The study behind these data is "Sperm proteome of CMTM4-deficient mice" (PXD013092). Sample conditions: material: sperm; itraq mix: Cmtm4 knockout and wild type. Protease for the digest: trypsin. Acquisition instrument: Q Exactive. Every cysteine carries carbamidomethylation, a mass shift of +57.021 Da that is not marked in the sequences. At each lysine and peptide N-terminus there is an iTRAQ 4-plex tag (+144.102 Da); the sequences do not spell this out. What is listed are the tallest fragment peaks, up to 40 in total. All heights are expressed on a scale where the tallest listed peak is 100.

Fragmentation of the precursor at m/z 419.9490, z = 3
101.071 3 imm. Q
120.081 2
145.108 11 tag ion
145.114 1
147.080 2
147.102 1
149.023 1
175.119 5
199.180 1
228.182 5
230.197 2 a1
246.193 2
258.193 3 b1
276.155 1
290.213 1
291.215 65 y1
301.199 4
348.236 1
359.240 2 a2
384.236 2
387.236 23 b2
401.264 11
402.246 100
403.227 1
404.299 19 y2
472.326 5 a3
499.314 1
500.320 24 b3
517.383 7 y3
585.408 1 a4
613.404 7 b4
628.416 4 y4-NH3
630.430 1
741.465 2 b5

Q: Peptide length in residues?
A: 8 residues in total.

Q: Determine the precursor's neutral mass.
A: That works out to 1256.825 Da: (m/z − 1.00728) × 3.

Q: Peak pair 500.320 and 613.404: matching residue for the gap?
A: With a residue mass of 113.084, leucine or isoleucine (L/I) matches the gap of 113.084.

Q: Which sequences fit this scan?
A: LEILQIIK
Probability: 0.85
Could also be: LEILQLLK (0.15)
Leucine and isoleucine cannot be told apart here.